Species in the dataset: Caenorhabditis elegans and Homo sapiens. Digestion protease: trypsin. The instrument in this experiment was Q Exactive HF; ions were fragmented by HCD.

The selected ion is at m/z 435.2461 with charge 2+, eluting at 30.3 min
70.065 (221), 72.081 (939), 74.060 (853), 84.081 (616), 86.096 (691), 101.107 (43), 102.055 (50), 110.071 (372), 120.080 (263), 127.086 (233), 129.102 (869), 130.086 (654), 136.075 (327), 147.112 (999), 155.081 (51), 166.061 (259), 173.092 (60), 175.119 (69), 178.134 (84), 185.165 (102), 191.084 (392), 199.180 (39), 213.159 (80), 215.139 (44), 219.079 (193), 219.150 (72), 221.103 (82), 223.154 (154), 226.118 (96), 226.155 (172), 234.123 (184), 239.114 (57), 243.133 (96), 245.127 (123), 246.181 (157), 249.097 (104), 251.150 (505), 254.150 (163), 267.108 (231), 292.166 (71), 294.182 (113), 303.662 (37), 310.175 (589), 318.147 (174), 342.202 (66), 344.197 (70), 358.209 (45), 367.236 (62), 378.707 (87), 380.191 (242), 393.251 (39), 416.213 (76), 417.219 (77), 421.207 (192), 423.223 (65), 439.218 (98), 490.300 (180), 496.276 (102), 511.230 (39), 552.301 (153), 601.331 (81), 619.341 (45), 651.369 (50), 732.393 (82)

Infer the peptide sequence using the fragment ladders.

Charge 2+ and m/z 435.2461 put the neutral mass of the precursor at 868.478 Da.

The y-ion series, read from the C-terminus, with a start of 19.018 (water plus a proton):
y1 147.112: +128.094 = K
y2 246.181: +99.069 = V
y3 393.251: +147.070 = F
y4 490.300: +97.049 = P
y5 619.341: +129.041 = E
Subtract the last y ion from the whole peptide (MH+): 250.14 = maybe H + L/I; order not shown

b series, read from the N-terminus, beginning at a proton (1.007):
b2 251.150: +250.143 = maybe H + L/I; order not shown
b3 380.191: +129.041 = E

These singly charged ions give only part of the sequence: <250.143>EPFVK.

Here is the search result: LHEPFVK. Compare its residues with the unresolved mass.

250.143: LH, 250.143 by calculation
Its calculated mass is 868.481 Da, and the precursor gives 868.478.

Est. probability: 99%
Ions assigned:
70.065	immonium P
72.081	immonium V
84.081	immonium K-NH3
86.096	immonium L/I
101.107	immonium K
102.055	immonium E
110.071	immonium H
120.080	immonium F
129.102	y(1)-H2O
130.086	y(1)-NH3
147.112	y(1)
223.154	a(2)
239.114	int HE-CO
245.127	int PF
246.181	y(2)
249.097	int HE-H2O
251.150	b(2)
267.108	int HE
310.175	y(5)^2
344.197	int PFV
378.707	y(6)^2
380.191	b(3)
393.251	y(3)
490.300	y(4)
511.230	int HEPF
601.331	y(5)-H2O
619.341	y(5)